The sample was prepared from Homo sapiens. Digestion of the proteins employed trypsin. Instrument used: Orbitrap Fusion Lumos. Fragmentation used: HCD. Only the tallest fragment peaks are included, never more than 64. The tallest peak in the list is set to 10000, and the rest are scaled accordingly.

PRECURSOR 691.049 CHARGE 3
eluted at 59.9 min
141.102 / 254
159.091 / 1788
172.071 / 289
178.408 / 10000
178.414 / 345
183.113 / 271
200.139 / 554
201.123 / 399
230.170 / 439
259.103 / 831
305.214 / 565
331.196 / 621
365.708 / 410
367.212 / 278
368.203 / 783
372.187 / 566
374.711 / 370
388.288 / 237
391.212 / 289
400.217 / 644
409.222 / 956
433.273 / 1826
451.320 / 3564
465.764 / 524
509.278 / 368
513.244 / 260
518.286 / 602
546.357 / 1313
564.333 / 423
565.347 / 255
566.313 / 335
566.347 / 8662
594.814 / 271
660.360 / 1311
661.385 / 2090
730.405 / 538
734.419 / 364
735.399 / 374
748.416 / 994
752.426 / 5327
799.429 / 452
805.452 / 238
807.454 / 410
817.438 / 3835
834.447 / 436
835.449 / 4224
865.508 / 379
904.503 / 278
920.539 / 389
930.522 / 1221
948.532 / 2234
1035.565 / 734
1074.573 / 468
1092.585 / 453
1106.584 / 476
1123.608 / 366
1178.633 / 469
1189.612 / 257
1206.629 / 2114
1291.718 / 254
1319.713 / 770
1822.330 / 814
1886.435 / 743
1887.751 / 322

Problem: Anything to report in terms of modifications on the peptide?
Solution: Yes, specifically a TMTpro tag on the N-terminus, deamidation on N3 and a TMTpro tag on K13.

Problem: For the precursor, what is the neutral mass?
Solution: Result 2070.125 Da; calc: (m/z − 1.00728) × 3.

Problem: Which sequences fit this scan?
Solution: (tmtpro)-QIN(deam)SSISGNLWDK(tmtpro)
Probability correct: 99%
Close rivals: none

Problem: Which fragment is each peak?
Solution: immonium W (159.09); internal GN (172.07); internal SI-H2O (183.11); internal SI (201.12); internal SGN (259.10); cleaved tag (305.21); y3-NH3^2 (368.20); internal ISGN (372.19); b1 (433.27); y1 (451.32); b2 (546.36); y2 (566.35); b3 (661.39); b4-H2O (730.41); y3-H2O (734.42); y3-NH3 (735.40); b4 (748.42); y3 (752.43); a5 (807.45); b5-H2O (817.44); b5 (835.45); y4 (865.51); a6 (920.54); b6-H2O (930.52); b6 (948.53); b7 (1035.57); b8-H2O (1074.57); b8 (1092.59); y7-NH3 (1106.58); y7 (1123.61); a9 (1178.63); b9-NH3 (1189.61); b9 (1206.63); a10 (1291.72); b10 (1319.71)

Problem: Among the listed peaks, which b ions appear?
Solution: b1, b2, b3, b4, b5, b6, b7, b8, b9 and b10.

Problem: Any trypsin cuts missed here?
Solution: It has none.